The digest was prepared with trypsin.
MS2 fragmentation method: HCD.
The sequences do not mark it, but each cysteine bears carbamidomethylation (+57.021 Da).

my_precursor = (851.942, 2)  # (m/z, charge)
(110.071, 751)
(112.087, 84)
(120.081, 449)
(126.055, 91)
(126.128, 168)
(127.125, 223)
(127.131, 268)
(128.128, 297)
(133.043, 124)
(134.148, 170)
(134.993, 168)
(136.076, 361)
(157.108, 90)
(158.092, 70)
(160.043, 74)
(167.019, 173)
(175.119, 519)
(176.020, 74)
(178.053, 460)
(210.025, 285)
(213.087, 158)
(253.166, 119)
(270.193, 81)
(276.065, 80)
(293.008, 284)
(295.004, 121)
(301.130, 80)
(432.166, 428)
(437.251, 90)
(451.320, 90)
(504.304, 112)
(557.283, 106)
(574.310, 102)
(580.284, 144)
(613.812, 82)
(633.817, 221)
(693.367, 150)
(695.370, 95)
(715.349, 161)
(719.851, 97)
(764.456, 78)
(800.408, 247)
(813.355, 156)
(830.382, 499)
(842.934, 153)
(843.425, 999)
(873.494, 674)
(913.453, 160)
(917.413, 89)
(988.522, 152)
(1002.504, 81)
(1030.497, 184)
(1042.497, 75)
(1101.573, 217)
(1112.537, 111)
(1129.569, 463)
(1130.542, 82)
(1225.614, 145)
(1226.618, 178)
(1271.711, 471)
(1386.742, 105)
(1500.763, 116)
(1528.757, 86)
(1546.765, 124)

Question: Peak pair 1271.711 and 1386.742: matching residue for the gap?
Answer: Delta = 115.031; match: aspartate (D) (residue mass 115.027).

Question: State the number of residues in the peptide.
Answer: Number of residues: 14.

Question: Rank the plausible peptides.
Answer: RCDGLIDSLVHYVR, probability 0.99

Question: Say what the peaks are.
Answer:
* 175.119 = y1
* 437.251 = y3
* 574.310 = y4
* 873.494 = y7
* 988.522 = y8
* 1271.711 = y11
* 1386.742 = y12
* 1546.765 = y13
* 432.166 = b3
* 715.349 = b6
* 830.382 = b7
* 917.413 = b8
* 1030.497 = b9
* 1129.569 = b10
* 633.817 = b11(2+)
* 1528.757 = b13
* 157.108 = y1-18
* 158.092 = y1-17
* 557.283 = y4-17
* 813.355 = b7-17
* 1112.537 = b10-17
* 1002.504 = a9
* 1101.573 = a10
* 1500.763 = a13
* 842.934 = p-18(2+)
* 843.425 = p-17(2+)
* 276.065 = internal CD
* 301.130 = internal HY
* 110.071 = imm H
* 112.087 = imm R-17
* 133.043 = imm C(cam)
* 136.076 = imm Y